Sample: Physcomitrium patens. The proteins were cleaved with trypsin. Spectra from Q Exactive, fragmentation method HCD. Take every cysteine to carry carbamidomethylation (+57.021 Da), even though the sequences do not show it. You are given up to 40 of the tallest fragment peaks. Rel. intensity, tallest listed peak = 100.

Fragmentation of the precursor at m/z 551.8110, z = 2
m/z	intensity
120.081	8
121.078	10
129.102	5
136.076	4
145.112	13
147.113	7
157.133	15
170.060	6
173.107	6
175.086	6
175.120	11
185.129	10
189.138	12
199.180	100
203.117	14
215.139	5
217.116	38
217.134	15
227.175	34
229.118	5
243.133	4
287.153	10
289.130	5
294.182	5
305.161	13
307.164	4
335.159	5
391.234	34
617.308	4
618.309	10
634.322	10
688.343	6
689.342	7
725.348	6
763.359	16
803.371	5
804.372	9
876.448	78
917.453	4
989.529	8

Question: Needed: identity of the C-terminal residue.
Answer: Lysine, symbol K.

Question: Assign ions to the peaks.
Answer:
ion	m/z
imm(F)	120.08
y1-H2O	129.10
y1	147.11
a2	199.18
int LE-CO	215.14
b2	227.18
int LE	243.13
y2	294.18
y3	391.23
y5	634.32
y6	763.36
y7	876.45
y8	989.53

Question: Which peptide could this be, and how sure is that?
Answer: LILENEPFK
Estimated confidence: secure, 99%
Runners-up: none

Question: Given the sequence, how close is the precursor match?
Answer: theoretical_mz=551.8108; error=+0.4 ppm.

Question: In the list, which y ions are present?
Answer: y1, y2, y3, y5, y6, y7 and y8.

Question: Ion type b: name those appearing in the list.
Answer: b2.